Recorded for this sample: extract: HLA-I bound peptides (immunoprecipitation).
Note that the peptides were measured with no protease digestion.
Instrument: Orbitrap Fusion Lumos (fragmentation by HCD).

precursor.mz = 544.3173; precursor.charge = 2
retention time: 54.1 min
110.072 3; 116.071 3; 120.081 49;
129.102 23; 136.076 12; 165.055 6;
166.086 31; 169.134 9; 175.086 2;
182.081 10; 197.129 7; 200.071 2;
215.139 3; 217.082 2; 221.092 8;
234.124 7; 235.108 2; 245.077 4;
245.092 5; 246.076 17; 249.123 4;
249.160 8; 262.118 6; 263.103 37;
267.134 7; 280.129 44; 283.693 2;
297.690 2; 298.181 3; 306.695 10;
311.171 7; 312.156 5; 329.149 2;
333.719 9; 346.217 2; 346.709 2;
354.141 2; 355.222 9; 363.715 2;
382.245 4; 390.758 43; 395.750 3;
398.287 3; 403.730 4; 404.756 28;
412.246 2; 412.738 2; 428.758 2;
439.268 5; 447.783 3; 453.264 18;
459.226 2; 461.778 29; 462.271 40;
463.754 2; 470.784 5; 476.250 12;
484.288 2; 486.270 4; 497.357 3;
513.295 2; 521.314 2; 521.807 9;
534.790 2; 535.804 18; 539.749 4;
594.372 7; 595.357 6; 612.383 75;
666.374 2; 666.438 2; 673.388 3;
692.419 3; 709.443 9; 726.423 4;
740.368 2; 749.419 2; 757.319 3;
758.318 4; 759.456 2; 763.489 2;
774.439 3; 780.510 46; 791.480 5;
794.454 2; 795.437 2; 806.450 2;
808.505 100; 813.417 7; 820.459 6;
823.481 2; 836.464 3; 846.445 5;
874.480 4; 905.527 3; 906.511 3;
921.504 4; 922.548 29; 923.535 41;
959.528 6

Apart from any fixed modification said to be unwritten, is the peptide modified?
No reportable modification.

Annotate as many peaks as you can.
y1 166.086; y2 280.129; y4 476.250; y7 846.445; y8 959.528; b3 398.287; b4 497.357; b5 612.383; b5^2 306.695; b6 709.443; b6^2 355.222; b7 808.505; b7^2 404.756; b8 922.548; b8^2 461.778; y2-18 262.118; y2-17 263.103; y4-17 459.226; b5-18 594.372; b5-17 595.357; b5-18^2 297.690; b5-17^2 298.181; b6-18^2 346.217; b6-17^2 346.709; b7-17 791.480; b7-18^2 395.750; b8-17 905.527; b8-17^2 453.264; a7 780.510; precursor-17^2 535.804; int(PV-28) 169.134; int(PV) 197.129; int(PVN) 311.171; int(VDP) 312.156; int(LRVD) 484.288; Imm-F 120.081

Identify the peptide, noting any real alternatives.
{"KLRVDPVNF": "99%"}